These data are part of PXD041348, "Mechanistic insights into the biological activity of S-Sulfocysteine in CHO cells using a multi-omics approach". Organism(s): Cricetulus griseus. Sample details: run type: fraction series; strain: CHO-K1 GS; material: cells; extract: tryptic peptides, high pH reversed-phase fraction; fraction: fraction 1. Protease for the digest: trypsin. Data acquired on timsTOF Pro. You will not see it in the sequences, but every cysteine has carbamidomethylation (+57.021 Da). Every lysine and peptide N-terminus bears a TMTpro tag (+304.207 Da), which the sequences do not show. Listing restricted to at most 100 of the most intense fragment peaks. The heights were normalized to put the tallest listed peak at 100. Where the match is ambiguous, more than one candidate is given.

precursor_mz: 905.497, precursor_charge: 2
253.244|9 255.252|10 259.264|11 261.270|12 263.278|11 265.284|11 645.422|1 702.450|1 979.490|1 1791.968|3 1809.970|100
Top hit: SEETLDEGPPK
Conf.: 0.90
Intensity explained: 61% | Protein match: peptidylprolyl isomerase (Fkbp3, A0A8C2MYU6) | Protein positions: 100-110 | Precursor neutral mass: 1808.979 Da
Identified fragments:
  645.422 y3
  702.450 y4
  979.490 b6
  1809.970 precursor